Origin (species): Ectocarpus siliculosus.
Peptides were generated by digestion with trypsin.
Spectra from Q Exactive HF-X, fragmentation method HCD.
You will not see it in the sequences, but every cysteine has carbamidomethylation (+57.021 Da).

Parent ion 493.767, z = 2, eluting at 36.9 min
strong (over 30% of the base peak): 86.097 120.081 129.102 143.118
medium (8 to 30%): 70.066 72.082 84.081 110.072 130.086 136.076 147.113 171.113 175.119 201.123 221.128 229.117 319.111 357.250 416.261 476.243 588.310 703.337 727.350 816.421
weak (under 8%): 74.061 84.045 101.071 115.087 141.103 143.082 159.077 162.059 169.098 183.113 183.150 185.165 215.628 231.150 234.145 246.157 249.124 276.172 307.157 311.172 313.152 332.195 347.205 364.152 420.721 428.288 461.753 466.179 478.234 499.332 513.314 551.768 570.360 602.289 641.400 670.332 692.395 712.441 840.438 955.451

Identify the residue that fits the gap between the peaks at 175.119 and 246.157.
The peaks are 71.038 apart, matching alanine (A) with residue mass 71.037.

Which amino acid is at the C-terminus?
R, that is, arginine.

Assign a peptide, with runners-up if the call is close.
AVLDGDAVAR
Confidence: near certain, 99%

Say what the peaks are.
175.119 y1+; 246.157 y2+; 416.261 y4+; 588.310 y6+; 703.337 y7+; 816.421 y8+; 171.113 b2+; 143.118 a2+; 72.082 imm(V); 86.097 imm(L/I)

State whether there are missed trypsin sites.
Missed sites: 0.

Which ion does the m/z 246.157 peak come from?
mz=246.157; ion=y2+; description=the last 2 residues (AR), charge 1+